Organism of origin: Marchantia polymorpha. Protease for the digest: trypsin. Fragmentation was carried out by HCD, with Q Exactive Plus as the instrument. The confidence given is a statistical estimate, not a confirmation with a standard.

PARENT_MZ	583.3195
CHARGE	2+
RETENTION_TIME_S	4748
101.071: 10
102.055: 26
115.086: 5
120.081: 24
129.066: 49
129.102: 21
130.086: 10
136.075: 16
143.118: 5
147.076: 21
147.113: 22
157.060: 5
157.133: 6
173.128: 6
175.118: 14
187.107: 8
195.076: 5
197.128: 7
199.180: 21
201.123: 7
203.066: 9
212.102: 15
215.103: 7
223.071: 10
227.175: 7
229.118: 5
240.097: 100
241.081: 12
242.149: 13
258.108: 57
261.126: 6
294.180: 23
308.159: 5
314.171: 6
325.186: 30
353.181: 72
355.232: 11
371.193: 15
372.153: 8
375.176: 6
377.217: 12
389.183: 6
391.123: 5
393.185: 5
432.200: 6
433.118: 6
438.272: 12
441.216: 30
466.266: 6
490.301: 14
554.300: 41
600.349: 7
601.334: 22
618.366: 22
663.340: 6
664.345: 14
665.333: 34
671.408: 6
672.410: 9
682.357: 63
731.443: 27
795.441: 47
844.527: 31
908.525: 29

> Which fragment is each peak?
| m/z | ion |
|---|---|
| 101.071 | imm(Q) |
| 102.055 | a1 |
| 120.081 | imm(F) |
| 129.102 | y1-H2O |
| 130.086 | y1-NH3 |
| 147.113 | y1 |
| 199.180 | int(LI-CO) |
| 227.175 | int(LI) |
| 240.097 | b2-H2O |
| 241.081 | b2-NH3 |
| 242.149 | int(QL) |
| 258.108 | b2 |
| 261.126 | int(LM[Oxidation]) |
| 294.180 | y2 |
| 353.181 | b3-H2O |
| 355.232 | int(QLI) |
| 371.193 | b3 |
| 377.217 | y3-CH4SO |
| 389.183 | int(QLM[Oxidation]) |
| 441.216 | y3 |
| 466.266 | b4-H2O |
| 490.301 | y4-CH4SO |
| 554.300 | y4 |
| 665.333 | y5-NH3 |
| 682.357 | y5 |
| 731.443 | y6-CH4SO |
| 795.441 | y6 |
| 844.527 | y7-CH4SO |
| 908.525 | y7 |

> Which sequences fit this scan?
EQLIQLM[Oxidation]FK 0.99

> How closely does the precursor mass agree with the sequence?
Theoretical m/z = 583.3179, thus error = +2.7 ppm.